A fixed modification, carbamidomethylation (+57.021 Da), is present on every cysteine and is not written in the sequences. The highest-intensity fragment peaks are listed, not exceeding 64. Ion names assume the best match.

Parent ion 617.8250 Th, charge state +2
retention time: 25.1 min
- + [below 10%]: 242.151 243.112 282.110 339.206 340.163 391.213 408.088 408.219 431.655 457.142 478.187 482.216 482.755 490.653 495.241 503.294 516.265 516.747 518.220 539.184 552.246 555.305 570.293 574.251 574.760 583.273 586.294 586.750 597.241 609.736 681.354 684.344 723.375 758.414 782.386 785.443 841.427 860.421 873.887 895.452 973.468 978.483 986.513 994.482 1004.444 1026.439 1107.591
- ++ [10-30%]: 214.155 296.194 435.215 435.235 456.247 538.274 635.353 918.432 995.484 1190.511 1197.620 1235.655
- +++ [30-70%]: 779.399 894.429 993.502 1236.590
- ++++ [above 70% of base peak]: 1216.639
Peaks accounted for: 214.155 = a2, 242.151 = b2, 435.235 = y3, 456.247 = b4, 583.273 = b6-NH3, 635.353 = y5, 681.354 = b7-H2O, 779.399 = y7, 894.429 = y8, 993.502 = y9
Matches: {"QIVDGSVTPYR": "99%"}
Elemental formula: C54H87N15O18
Monoisotopic mass: 1233.6354 Da
Bonds covered: 5 of 10
From protein: histidine kinase (CCNA_02637, A0A0H3CB45)
Position in protein: 202-212

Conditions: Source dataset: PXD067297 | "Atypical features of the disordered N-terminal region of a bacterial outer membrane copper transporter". Sampled organism(s): Caulobacter vibrioides NA1000. Recorded for this sample: strain: NA1000; medium: PYE. Digestion enzyme: trypsin. The mass spectrometer used for acquisition was timsTOF Pro.